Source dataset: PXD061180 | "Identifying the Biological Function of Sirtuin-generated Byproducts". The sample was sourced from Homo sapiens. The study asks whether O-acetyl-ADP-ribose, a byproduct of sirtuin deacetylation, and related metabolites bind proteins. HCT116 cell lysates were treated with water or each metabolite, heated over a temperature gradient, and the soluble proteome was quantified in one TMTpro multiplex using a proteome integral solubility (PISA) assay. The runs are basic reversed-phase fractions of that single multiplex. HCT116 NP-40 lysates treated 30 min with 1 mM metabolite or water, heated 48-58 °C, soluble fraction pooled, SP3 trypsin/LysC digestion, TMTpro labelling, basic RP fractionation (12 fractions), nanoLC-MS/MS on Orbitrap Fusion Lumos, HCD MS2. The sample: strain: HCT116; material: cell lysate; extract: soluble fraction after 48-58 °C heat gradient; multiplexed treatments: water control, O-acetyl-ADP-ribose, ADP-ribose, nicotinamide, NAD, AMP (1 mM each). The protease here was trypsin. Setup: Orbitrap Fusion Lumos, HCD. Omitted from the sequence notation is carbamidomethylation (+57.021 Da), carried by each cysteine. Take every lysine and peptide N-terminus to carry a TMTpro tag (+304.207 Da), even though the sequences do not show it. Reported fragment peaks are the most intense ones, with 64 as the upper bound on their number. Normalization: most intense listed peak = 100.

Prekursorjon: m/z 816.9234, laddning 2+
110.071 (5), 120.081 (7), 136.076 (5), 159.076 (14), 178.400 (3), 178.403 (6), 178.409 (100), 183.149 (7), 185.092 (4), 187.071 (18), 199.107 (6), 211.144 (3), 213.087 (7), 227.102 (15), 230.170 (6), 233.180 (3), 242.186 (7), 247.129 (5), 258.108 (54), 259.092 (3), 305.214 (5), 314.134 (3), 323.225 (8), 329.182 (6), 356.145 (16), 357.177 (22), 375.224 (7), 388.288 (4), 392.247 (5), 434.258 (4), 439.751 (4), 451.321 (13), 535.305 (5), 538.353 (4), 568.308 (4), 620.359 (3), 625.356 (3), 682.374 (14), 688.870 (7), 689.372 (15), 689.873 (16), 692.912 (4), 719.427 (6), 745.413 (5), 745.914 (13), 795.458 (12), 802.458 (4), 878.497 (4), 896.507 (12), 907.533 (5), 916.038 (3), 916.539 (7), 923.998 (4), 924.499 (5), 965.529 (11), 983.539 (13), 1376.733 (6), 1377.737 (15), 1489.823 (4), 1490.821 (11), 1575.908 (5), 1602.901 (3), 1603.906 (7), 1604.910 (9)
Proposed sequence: ETFLTSPEELY
Match confidence: medium
Measured neutral mass: 1631.832 Da
Fragment matches:
| m/z | ion |
|---|---|
| 120.081 | immonium F |
| 136.076 | immonium Y |
| 305.214 | cleaved tag |
| 434.258 | b_1 |
| 535.305 | b_2 |
| 682.374 | b_3 |
| 795.458 | b_4 |
| 878.497 | b_5-H2O |
| 896.507 | b_5 |
| 965.529 | b_6-H2O |
| 983.539 | b_6 |